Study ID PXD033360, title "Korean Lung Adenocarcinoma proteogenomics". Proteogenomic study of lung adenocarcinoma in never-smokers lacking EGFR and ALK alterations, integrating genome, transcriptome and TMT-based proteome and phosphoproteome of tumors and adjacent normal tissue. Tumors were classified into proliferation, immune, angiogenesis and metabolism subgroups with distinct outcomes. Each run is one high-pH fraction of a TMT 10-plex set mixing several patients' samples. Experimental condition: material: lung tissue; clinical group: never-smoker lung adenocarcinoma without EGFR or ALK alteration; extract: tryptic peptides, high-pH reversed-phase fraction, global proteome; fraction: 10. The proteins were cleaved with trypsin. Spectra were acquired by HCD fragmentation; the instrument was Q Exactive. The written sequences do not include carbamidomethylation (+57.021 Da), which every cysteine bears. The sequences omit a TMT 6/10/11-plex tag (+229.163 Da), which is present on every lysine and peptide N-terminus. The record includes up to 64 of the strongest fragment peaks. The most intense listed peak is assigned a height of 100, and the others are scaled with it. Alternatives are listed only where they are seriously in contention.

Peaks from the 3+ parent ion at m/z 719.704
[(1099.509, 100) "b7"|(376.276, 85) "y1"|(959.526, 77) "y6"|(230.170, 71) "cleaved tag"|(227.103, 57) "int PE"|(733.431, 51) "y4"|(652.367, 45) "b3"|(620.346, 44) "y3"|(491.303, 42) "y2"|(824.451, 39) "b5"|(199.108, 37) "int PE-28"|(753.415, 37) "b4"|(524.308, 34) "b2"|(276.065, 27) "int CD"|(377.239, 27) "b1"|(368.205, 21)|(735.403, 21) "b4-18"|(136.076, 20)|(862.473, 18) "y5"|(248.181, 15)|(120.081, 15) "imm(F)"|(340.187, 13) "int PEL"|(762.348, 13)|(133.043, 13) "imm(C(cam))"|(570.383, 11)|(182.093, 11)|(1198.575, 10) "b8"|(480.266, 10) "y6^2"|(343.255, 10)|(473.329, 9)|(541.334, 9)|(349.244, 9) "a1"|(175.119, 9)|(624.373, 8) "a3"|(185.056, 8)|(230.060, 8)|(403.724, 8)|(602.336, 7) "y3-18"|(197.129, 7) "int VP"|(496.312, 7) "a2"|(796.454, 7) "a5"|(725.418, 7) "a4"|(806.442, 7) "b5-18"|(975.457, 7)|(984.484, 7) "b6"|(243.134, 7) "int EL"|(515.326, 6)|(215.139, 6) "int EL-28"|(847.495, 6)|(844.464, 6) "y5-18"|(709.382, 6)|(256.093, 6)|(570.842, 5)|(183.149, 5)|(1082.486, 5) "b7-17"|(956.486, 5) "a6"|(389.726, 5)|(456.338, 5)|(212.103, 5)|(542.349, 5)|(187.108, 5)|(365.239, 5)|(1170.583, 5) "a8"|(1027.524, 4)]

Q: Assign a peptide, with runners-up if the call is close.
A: {"FFQTACDVPELQ[Deamidated]DK": 0.99}